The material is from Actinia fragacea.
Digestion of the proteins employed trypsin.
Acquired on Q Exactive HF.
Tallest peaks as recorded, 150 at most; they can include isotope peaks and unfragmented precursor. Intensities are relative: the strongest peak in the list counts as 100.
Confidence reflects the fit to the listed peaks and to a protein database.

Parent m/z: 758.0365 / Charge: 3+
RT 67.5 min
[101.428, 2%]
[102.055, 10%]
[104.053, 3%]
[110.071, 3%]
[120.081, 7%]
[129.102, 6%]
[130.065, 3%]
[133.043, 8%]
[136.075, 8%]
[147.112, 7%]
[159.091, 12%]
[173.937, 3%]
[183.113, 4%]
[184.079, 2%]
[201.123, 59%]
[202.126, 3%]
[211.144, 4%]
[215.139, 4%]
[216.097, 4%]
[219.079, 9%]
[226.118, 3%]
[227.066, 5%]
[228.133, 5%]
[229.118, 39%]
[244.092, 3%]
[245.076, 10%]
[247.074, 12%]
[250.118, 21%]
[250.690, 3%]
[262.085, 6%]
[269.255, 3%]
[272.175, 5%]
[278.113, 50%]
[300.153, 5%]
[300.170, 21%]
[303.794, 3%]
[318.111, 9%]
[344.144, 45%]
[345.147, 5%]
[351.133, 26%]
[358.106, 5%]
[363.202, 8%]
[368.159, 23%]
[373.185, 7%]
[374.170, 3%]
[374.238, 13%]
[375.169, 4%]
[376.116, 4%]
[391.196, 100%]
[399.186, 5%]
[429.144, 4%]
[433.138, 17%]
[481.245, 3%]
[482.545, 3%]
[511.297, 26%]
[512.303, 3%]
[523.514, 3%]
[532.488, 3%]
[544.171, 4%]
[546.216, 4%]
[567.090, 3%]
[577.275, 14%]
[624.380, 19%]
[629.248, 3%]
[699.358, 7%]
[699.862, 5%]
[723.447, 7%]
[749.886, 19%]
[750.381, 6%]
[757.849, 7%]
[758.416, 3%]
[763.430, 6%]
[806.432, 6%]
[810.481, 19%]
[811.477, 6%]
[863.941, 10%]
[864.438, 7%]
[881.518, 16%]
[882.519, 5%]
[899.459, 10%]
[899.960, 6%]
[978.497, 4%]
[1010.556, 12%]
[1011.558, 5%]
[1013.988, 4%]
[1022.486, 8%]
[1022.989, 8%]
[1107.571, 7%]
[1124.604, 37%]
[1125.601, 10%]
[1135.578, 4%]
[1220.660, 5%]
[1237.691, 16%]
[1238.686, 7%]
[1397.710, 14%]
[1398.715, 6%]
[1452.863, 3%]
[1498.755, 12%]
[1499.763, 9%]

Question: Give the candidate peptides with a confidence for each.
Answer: VEDMADLTC(+57.02)LNEASVLHNLK
Estimated probability: 99%

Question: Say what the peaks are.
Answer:
147.112 → y1 +K
374.238 → y3 +NL
511.297 → y4 +H
624.380 → y5 +L
723.447 → y6 +V
810.481 → y7 +S
881.518 → y8 +A
1010.556 → y9 +E
1124.604 → y10 +N
1237.691 → y11 +L
1397.710 → y12 +C(+57.02)
699.358 → y12 2+
1498.755 → y13 +T
749.886 → y13 2+
806.432 → y14 2+ +L
863.941 → y15 2+ +D
899.459 → y16 2+ +A
1022.486 → y18 2+ +DM
229.118 → b2 +VE
344.144 → b3 +D
546.216 → b5 +MA
129.102 → y1-H2O
1107.571 → y10-NH3
1220.660 → y11-NH3
1013.988 → y18-NH3 2+
201.123 → a2
215.139 → int. LT
216.097 → int. NE-CO
219.079 → int. DM-CO
227.066 → int. ED-H2O
228.133 → int. LN
244.092 → int. NE
245.076 → int. ED
247.074 → int. DM
262.085 → int. TC(+57.02)
300.153 → int. ADL
318.111 → int. DMA
358.106 → int. EDM-H2O
375.169 → int. LTC(+57.02)
376.116 → int. EDM
433.138 → int. DMAD
102.055 → imm(E)
104.053 → imm(M)
110.071 → imm(H)
133.043 → imm(C(cam))
202.126 → a2 isotope
345.147 → b3 isotope
512.303 → y4 isotope
699.862 → y12 2+ isotope
750.381 → y13 2+ isotope
864.438 → y15 2+ isotope
882.519 → y8 isotope
899.960 → y16 2+ isotope
1011.558 → y9 isotope
1022.989 → y18 2+ isotope
1125.601 → y10 isotope
1238.686 → y11 isotope
1398.715 → y12 isotope
1499.763 → y13 isotope

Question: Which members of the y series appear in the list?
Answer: y1, y3, y4, y5, y6, y7, y8, y9, y10, y11, y12, y13, y14, y15, y16 and y18.

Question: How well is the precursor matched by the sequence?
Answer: Theory gives m/z 758.0364; the error is then +0.1 ppm.

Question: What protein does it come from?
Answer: Myosin-10-like (LOC116307794, A0A6P8J216, Actinia tenebrosa), residues 80 to 99.

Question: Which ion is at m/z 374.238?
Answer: Ion y3 is the peak at m/z 374.238: the last 3 residues (NLK), charge 1+.